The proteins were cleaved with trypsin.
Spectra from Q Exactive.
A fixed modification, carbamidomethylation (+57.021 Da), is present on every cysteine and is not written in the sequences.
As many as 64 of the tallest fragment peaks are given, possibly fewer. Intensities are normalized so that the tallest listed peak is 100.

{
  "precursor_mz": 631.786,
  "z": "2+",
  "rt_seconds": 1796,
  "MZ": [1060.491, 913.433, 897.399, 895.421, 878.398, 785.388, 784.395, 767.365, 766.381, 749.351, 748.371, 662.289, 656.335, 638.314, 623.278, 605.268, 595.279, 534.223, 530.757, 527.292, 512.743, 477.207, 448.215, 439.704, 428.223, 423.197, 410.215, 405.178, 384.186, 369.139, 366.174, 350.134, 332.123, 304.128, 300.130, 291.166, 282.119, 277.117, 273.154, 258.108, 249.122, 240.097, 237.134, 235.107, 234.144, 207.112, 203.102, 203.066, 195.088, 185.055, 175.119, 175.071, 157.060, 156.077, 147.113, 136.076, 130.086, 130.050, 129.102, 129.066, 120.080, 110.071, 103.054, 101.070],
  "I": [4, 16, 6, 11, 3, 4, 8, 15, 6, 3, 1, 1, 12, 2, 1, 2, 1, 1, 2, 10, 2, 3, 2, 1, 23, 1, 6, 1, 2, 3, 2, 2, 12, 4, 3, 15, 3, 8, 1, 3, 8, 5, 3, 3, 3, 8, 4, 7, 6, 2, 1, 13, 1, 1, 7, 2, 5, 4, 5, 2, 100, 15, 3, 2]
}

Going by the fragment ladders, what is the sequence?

The precursor ion (m/z 631.786, charge 2+) has a neutral mass of 1261.557 Da.

y series (read from the C-terminus; start 19.018, water plus a proton):
y1 147.113: +128.095 = K
y2 234.144: +87.031 = S
y3 291.166: +57.022 = G
y4 428.223: +137.057 = H
y5 527.292: +99.069 = V
y6 656.335: +129.043 = E
y7 784.395: +128.060 = Q
y8 913.433: +129.038 = E
Remaining mass between the last y ion and MH+: 349.13 = tentatively W + Y, order unknown

Take a proton (1.007) as the start and read the b series from the N-terminus:
b2 203.066: +202.059 = tentatively A + M, or D + S, order unknown
b3 350.134: +147.068 = F

These singly charged ions give only part of the sequence: [gap 202.059]FEQEVHGSK.

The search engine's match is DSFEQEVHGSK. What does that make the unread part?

DS weighs 202.059, for the gap of 202.059.
Total: 1261.557 Da calculated, 1261.557 Da from the precursor.

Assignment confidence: 99%
Fragment annotation:
Imm-Q: 101.070
Imm-H: 110.071
Imm-F: 120.080
y1-H2O: 129.102
y1-NH3: 130.086
y1: 147.113
a2: 175.071
b2-H2O: 185.055
internal HG: 195.088
b2: 203.066
internal SF-CO: 207.112
y2: 234.144
internal SF: 235.107
internal VH: 237.134
internal EQ-H2O: 240.097
internal FE-CO: 249.122
internal EQ: 258.108
y3-H2O: 273.154
internal FE: 277.117
internal HGS: 282.119
y3: 291.166
b3-H2O: 332.123
b3: 350.134
internal EVH: 366.174
y7-NH3^2+: 384.186
internal FEQ: 405.178
y4-H2O: 410.215
internal EVHG: 423.197
y4: 428.223
y8-H2O^2+: 448.215
y5: 527.292
y9^2+: 530.757
y6: 656.335
y7-H2O: 766.381
y7-NH3: 767.365
y7: 784.395
y8-H2O: 895.421
y8: 913.433